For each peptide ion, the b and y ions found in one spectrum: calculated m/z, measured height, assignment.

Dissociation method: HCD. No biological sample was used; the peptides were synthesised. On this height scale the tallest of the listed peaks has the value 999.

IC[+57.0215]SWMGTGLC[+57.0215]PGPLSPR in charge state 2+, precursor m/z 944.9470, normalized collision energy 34
175.119 (242) y1
272.172 (196) y2
274.122 (312) b2
359.204 (107) y3
361.154 (140) b3
547.233 (27) b4
569.341 (80) y5
626.362 (55) y6
723.415 (674) y7
883.445 (335) y8
996.530 (92) y9
1053.551 (399) y10
1154.599 (240) y11
1211.620 (999) y12
1342.661 (537) y13
1528.740 (136) y14
1615.772 (238) y15

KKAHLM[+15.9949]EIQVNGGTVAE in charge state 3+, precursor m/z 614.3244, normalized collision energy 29
129.102 (300) b2++
148.060 (999) y1
219.098 (829) y2
257.197 (10) b2
318.166 (30) y3
427.731 (10) b7++
465.293 (10) b4
484.273 (60) b8++
548.303 (140) b9++
578.377 (10) b5
597.837 (160) b10++
654.858 (170) b11++
683.369 (80) b12++
711.880 (180) b13++
762.404 (519) b14++
811.938 (290) b15++
847.456 (170) b16++
854.455 (30) b7
967.539 (40) b8
1095.598 (30) b9
1194.666 (30) b10

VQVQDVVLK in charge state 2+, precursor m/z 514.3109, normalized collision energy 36
147.113 (380) y1
228.134 (999) b2
260.197 (340) y2
327.203 (80) b3
359.265 (310) y3
458.334 (230) y4
570.288 (50) b5
573.361 (250) y5
669.357 (40) b6
701.419 (380) y6
800.488 (779) y7
928.546 (70) y8

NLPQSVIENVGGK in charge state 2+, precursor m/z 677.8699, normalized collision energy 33
147.113 (301) y1
204.134 (63) y2
228.134 (161) b2
261.156 (180) y3
325.187 (71) b3
360.224 (95) y4
474.267 (186) y5
515.780 (34) y10++
564.306 (999) y11++
603.310 (328) y6
716.394 (439) y7
815.462 (214) y8
902.494 (999) y9
995.516 (22) b9
1030.553 (206) y10
1127.605 (761) y11

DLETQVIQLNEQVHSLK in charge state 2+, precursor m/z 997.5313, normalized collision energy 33
147.113 (291) y1
229.118 (999) b2
260.197 (63) y2
347.229 (281) y3
358.161 (537) b3
459.209 (278) b4
484.288 (672) y4
583.356 (201) y5
587.267 (299) b5
686.336 (389) b6
711.415 (141) y6
799.420 (66) b7
840.457 (132) y7
883.476 (102) y15++
954.500 (413) y8
1067.584 (355) y9
1195.643 (371) y10
1308.727 (625) y11
1407.795 (199) y12
1636.902 (66) y14

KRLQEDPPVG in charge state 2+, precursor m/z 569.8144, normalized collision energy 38
175.108 (40) y2
272.160 (410) y3
285.203 (30) b2
328.198 (50) b5++
369.213 (599) y4
385.711 (110) b6++
434.238 (569) b7++
482.764 (190) b8++
526.346 (60) b4
532.298 (30) b9++
655.389 (260) b5
770.416 (999) b6
867.468 (490) b7